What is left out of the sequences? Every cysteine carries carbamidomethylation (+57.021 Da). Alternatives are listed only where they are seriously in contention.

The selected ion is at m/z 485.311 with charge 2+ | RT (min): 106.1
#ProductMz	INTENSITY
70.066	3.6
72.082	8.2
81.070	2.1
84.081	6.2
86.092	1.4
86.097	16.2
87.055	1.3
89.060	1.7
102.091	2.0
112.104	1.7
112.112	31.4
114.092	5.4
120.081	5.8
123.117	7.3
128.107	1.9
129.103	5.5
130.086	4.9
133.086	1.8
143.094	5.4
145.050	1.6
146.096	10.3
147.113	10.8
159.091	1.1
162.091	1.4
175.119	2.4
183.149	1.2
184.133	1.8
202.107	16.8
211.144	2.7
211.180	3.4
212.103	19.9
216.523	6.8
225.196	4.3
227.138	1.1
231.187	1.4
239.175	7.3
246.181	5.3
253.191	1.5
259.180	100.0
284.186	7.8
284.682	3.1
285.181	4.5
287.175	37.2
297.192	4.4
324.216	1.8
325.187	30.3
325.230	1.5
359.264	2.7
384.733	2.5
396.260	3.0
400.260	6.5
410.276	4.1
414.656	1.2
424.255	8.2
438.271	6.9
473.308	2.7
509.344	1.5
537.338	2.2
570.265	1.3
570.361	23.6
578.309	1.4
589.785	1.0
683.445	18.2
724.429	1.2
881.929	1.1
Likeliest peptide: [+26.0157]-FIIPNIVK (0.75)
Annotation: 147.113 -> y1+ +K; 246.181 -> y2+ +V; 359.264 -> y3+ +I; 473.308 -> y4+ +N; 570.361 -> y5+ +P; 683.445 -> y6+ +I; 287.175 -> b2+ +[+26.0157]-FI; 400.260 -> b3+ +I; 129.103 -> y1-H2O+; 130.086 -> y1-NH3+; 146.096 -> a1+; 259.180 -> a2+; 183.149 -> IP-CO internal; 211.144 -> IP internal; 212.103 -> PN internal; 325.187 -> IPN internal; 424.255 -> PNIV internal; 438.271 -> IIPN internal; 70.066 -> imm(P); 72.082 -> imm(V); 84.081 -> imm(K-NH3); 86.097 -> imm(L/I); 87.055 -> imm(N); 120.081 -> imm(F)

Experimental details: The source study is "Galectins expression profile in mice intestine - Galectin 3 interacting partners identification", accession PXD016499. In terms of species, the sample is from Mus musculus. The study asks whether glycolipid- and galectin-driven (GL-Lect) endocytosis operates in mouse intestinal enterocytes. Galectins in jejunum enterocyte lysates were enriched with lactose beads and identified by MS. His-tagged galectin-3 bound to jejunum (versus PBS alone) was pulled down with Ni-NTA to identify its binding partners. Sample conditions: strain: C57BL/6; material: jejunum enterocytes. Digestion of the proteins employed trypsin. Which fragmentation method? HCD.